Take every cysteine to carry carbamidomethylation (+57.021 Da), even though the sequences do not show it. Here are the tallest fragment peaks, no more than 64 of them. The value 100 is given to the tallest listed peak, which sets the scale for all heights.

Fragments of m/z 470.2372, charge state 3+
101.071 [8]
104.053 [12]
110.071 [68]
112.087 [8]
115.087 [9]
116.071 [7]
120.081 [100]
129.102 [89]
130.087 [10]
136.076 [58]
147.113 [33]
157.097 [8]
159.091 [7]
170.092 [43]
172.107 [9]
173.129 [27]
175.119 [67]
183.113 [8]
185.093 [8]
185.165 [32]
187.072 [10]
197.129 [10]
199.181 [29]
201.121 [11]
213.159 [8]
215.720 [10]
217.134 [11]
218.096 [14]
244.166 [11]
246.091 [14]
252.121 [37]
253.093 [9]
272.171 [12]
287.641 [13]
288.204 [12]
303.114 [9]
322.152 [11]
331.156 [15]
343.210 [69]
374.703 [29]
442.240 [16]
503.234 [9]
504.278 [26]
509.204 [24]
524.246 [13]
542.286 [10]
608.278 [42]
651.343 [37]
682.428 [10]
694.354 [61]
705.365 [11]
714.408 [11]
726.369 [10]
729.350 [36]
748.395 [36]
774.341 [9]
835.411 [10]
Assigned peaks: 175.119 is y1 +R, 288.204 is y2 +I, 504.278 is y4 +SE, 651.343 is y5 +F, 748.395 is y6 +P, 374.703 is y6^2+, 503.234 is b4, 252.121 is b4^2+, 287.641 is b5^2+ +A, 331.156 is b6^2+ +S, 322.152 is b6-18^2+, 110.071 is immonium H, 112.087 is immonium R-17, 120.081 is immonium F
Candidate peptides:
#1 HLDHASPFSEIR	0.99
Formula: C62H93N19O19
Calculated monoisotopic mass: 1407.6895 Da
Mass error: +0.2 ppm
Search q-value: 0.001
Taxon: Frankia alni

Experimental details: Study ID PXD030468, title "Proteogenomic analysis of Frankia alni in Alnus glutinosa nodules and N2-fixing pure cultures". organism=Frankia alni. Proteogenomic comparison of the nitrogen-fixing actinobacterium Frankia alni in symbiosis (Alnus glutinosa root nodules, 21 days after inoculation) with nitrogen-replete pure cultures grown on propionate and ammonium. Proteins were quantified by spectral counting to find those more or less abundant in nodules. The sample was digested using trypsin. What were the spectra measured on? Q Exactive HF.